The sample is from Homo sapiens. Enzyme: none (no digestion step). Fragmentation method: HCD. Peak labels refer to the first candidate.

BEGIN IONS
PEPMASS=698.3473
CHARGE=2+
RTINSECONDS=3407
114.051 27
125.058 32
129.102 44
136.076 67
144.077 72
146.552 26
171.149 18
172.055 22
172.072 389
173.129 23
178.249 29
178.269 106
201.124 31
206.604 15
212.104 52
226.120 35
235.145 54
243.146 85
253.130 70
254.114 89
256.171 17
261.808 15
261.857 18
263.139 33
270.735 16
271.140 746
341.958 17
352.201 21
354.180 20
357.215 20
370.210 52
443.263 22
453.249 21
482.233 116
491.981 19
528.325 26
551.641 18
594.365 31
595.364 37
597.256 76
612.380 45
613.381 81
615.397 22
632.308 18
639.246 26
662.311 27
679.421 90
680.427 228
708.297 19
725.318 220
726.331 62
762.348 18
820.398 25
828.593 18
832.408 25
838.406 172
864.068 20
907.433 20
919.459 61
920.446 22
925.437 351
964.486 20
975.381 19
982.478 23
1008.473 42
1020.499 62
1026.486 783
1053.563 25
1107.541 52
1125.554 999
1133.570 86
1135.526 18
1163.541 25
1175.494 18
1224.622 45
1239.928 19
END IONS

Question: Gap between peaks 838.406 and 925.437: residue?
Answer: It works out to 87.031, which fits serine (S) (residue mass 87.032).

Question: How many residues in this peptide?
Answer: A total of 13 residues.

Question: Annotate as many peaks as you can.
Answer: y4 482.23, y6 +QD 725.32, y7 +I 838.41, y8 +S 925.44, y9 +T 1026.49, y10 +V 1125.55, y11 +V 1224.62, b2 +NG 172.07, b3 +V 271.14, b4 +V 370.21, y6-NH3 708.30, y7-H2O 820.40, y8-H2O 907.43, y9-H2O 1008.47, y10-H2O 1107.54, b3-H2O 253.13, b3-NH3 254.11, b4-H2O 352.20, b5-H2O 453.25, a2 144.08, a3 243.15, int(VT-CO) 173.13, int(VT) 201.12, int(GVVT) 357.22, Y immonium 136.08

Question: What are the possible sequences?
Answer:
- NGVVTSIQDRYGS (confident, 99%)

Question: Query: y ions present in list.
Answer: y4, y6, y7, y8, y9, y10 and y11.

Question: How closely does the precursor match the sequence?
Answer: The deviation from the calculated m/z of 698.3468 is +0.7 ppm.

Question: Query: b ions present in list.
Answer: b2, b3 and b4.

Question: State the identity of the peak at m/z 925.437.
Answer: It is y8 at m/z 925.437: the last 8 residues (SIQDRYGS), charge 1+.